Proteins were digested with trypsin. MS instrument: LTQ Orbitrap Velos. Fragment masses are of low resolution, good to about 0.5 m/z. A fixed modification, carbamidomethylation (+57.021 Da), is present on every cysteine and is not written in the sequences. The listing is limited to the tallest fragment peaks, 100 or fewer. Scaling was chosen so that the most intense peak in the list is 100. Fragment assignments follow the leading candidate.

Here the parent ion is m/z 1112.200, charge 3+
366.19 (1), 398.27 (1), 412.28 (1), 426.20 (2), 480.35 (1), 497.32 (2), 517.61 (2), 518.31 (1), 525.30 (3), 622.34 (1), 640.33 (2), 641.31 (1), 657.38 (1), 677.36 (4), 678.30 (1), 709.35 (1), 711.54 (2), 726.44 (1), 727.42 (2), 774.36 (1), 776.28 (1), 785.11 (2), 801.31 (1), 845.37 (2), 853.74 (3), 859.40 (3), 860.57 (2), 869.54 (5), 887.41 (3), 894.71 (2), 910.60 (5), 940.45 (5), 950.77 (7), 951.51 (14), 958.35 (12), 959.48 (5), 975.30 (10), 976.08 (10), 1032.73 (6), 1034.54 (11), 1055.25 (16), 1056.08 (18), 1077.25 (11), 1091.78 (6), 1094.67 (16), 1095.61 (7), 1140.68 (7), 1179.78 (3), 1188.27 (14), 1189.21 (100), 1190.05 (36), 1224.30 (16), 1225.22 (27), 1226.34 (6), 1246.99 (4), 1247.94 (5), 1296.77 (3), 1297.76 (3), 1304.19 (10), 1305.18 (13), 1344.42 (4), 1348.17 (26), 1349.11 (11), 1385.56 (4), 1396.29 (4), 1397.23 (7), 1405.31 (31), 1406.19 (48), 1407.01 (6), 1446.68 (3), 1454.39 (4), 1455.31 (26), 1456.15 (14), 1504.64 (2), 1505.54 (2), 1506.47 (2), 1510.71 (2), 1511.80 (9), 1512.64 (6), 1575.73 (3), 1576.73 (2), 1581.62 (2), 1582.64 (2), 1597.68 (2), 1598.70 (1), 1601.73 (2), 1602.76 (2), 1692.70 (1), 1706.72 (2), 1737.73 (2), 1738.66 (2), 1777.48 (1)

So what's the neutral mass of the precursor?
3333.578 Da. Working: subtract the proton mass 1.00728 from the m/z, then multiply by 3.

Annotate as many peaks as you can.
677.36 y6, 1034.54 y9, 517.61 y9++, 975.30 y16++, 1140.68 y19++, 1189.21 y20++, 1224.30 y21++, 1304.19 y22++, 1348.17 y23++, 1405.31 y24++, 1455.31 y25++, 1511.80 y26++, 1575.73 y28++, 525.30 b6, 640.33 b7, 887.41 b9, 958.35 b10, 1385.56 b14, 1597.68 b16, 940.45 b10-H2O, 1055.25 b11 or y17++, 641.31 b7 isotope, 678.30 y6 isotope, 959.48 b10 isotope, 1598.70 b16 isotope

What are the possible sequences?
ALGALVDSCAPGLCPDWESWDPQK(+4.03)PVDNAR(+6.02)
Assignment confidence: 99%